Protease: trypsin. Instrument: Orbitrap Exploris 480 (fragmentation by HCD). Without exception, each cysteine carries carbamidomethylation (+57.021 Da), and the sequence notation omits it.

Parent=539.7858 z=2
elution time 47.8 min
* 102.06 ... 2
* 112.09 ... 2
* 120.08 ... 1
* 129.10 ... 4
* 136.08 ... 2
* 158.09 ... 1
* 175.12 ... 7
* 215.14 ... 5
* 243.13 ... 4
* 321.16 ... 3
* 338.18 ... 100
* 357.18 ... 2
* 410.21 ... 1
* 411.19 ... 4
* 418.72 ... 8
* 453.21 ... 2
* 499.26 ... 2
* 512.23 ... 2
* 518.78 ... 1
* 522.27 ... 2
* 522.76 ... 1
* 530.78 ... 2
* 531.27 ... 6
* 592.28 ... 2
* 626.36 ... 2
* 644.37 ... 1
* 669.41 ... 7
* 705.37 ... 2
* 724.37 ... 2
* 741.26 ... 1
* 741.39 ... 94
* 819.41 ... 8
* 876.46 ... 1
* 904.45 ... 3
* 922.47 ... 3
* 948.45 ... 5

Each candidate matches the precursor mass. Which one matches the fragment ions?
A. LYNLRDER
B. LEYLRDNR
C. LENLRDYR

(C)
Ion matches (b and y): 2 for A, 4 for B and 9 for C.

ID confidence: 99%
Peak assignments: y1 = 175.12, y2 = 338.18, y3 = 453.21, y6 2+ = 418.72, b2 = 243.13, b3 = 357.18, b5 = 626.36, b6 = 741.39, b7 = 904.45, y1-NH3 = 158.09, y2-NH3 = 321.16, y4-NH3 = 592.28, y5-NH3 = 705.37, y6-NH3 = 819.41, y6-NH3 2+ = 410.21, y7-NH3 = 948.45, b6-NH3 = 724.37, a2 = 215.14, a7 = 876.46, precursor-H2O 2+ = 530.78, precursor-NH3 2+ = 531.27, int NLRD = 499.26, imm. E = 102.06, imm. R-NH3 = 112.09, imm. Y = 136.08